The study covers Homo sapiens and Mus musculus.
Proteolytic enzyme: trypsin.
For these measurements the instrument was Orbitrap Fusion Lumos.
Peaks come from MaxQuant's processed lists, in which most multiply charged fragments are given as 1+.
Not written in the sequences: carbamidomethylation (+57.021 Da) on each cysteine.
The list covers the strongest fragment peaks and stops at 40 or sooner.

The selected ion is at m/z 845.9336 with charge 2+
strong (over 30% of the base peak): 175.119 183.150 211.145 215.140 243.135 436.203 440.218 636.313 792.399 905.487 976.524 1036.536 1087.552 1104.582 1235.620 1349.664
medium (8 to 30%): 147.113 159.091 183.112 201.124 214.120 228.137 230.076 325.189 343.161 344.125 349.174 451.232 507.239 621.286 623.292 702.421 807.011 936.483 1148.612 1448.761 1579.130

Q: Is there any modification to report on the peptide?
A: Yes, the peptide is modified: formylation on K9.

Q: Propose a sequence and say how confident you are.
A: LEVNMQALK(+27.99)GQFER
Probability correct: 90%
Competing matches: -

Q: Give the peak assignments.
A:
- y1+, 175.119
- internal VN, 214.120
- a2+, 215.140
- b2+, 243.135
- internal EVN, 343.161
- y3+, 451.232
- y5+, 636.313
- y6+, 792.399
- y7+, 905.487
- y8+, 976.524
- y9-NH3+, 1087.552
- y9+, 1104.582
- y10+, 1235.620
- y11+, 1349.664

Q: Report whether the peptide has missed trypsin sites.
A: None present.